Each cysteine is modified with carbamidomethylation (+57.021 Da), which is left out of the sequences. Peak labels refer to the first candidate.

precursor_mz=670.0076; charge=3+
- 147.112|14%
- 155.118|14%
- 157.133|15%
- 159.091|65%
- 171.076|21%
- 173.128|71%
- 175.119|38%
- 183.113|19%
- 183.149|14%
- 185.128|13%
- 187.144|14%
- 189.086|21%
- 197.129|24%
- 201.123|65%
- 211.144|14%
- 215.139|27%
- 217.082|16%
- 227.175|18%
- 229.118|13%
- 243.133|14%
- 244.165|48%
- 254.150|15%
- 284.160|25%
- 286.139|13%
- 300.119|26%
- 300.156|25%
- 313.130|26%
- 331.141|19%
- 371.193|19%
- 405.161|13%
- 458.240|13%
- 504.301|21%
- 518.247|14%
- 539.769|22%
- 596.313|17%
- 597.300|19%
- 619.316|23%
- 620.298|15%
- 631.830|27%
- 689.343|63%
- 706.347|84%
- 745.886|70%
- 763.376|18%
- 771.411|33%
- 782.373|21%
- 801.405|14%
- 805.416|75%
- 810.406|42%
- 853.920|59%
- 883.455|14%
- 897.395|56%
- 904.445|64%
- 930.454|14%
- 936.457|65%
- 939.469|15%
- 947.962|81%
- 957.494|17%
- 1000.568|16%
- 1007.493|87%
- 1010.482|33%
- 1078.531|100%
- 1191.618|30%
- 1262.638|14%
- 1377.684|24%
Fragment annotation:
175.119 → y1 +R
619.316 → y5
706.347 → y6 +S
805.416 → y7 +V
936.457 → y8 +M
1007.493 → y9 +A
1078.531 → y10 +A
539.769 → y10++
1191.618 → y11 +L
596.313 → y11++
631.830 → y12++ +A
1377.684 → y13 +D
689.343 → y13++
745.886 → y14++ +I
810.406 → y15++ +E
853.920 → y16++ +S
904.445 → y17++ +T
947.962 → y18++ +S
201.123 → b2 +IS
518.247 → b5 +TSE
801.405 → y15-H2O++
183.113 → b2-H2O
284.160 → b3-H2O
371.193 → b4-H2O
173.128 → a2
157.133 → internal AL-CO
171.076 → internal ST-H2O
185.128 → internal AL
189.086 → internal ST
215.139 → internal EI-CO
217.082 → internal SE
229.118 → internal ID
243.133 → internal EI
300.156 → internal IDA
405.161 → internal STSE
Candidate: ISTSEIDALAAMVSDSNKR
Est. probability: 99%
Modified residues: none | Chemical formula: C82H142N24O32S | Calculated monoisotopic mass: 2006.9943 Da | Precursor mass error: +3.3 ppm | Bonds covered: 15 of 18 | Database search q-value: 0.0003 | Neutral mass: 2007.001 Da

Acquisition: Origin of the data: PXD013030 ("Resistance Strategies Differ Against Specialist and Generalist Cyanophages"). The sample: organism: Synechococcus; treatment: cyanophage infection. Enzyme: trypsin. Which instrument and fragmentation? Q Exactive and HCD.